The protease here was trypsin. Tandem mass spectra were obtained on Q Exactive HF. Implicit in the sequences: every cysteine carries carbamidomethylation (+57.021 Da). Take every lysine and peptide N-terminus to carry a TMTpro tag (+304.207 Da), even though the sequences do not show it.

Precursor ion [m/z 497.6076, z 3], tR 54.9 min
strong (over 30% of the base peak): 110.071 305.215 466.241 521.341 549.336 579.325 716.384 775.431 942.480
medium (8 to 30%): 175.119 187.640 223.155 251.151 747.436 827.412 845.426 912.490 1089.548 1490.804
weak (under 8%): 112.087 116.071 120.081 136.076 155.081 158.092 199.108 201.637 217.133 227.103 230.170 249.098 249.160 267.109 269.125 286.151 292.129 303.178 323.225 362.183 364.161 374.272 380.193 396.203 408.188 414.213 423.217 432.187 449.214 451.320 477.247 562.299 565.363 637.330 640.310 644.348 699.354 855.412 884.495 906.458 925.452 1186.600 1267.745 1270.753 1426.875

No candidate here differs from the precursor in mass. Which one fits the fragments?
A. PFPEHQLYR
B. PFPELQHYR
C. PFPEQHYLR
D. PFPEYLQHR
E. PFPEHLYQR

Answer: E (PFPEHLYQR).

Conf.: very high, 99%
Marked peaks:
  110.071 imm H
  112.087 imm R-NH3
  120.081 imm F
  136.076 imm Y
  158.092 y(1)-NH3
  175.119 y(1)
  199.108 internal PE-CO
  223.155 internal HL-CO
  227.103 internal PE
  249.098 internal EH-H2O
  251.151 internal HL
  267.109 internal EH
  286.151 y(2)-NH3
  292.129 internal YQ
  303.178 y(2)
  305.215 cleaved tag
  362.183 internal EHL-H2O
  364.161 internal PEH
  374.272 a(1)
  380.193 internal EHL
  414.213 y(6)-H2O++
  423.217 y(6)++
  449.214 y(3)-NH3
  466.241 y(3)
  477.247 internal PEHL
  521.341 a(2)
  549.336 b(2)
  562.299 y(4)-NH3
  579.325 y(4)
  640.310 internal PEHLY
  699.354 y(5)-NH3
  716.384 y(5)
  747.436 a(4)
  775.431 b(4)
  827.412 y(6)-H2O
  845.426 y(6)
  884.495 a(5)
  912.490 b(5)
  925.452 y(7)-NH3
  942.480 y(7)
  1089.548 y(8)
  1490.804 p